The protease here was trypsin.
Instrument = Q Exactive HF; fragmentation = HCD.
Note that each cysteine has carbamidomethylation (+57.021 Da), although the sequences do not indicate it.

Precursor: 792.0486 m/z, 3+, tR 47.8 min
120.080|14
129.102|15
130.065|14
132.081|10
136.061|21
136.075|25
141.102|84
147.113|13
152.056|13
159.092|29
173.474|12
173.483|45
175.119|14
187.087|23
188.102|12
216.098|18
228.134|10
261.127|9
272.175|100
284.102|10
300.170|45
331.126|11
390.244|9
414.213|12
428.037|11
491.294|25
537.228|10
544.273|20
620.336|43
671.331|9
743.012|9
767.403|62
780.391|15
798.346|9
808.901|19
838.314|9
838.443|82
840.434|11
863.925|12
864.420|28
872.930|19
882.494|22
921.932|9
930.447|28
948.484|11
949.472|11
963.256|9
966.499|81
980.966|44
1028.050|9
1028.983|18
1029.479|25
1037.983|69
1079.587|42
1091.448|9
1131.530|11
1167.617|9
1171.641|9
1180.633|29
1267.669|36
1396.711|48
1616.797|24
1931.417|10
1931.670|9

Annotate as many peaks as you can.
immonium F 120.080, y1-H2O 129.102, immonium Y 136.075, y1 147.113, immonium W 159.092, internal-NT-CO 188.102, internal-NT 216.098, a2 272.175, b2 300.170, internal-NTD 331.126, y3 390.244, b3 414.213, y4 491.294, y5 620.336, y6 767.403, y13(2+) 780.391, b7-NH3 798.346, y14(2+) 808.901, y7 838.443, y15-H2O(2+) 863.925, y15-NH3(2+) 864.420, y15(2+) 872.930, y16-NH3(2+) 921.932, y16(2+) 930.447, y8-H2O 948.484, y8-NH3 949.472, y8 966.499, y17(2+) 980.966, y18-H2O(2+) 1028.983, y18-NH3(2+) 1029.479, y18(2+) 1037.983, y9 1079.587, y10 1180.633, y11 1267.669, y12 1396.711, y14 1616.797

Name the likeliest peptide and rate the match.
#1 LWNTDQGYESTLQAFETSRK, 99%

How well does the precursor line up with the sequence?
Since the calculated m/z is 792.0485, the error works out to +0.1 ppm.

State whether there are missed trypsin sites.
The sequence shows 1: after R19.

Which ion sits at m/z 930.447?
Ion: y16(2+). m/z: 930.447. Corresponds to the last 16 residues (DQGYESTLQAFETSRK), charge 2+.

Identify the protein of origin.
Aldo/keto reductase (K1I37_11660, T0DNC2), residues 80 to 99.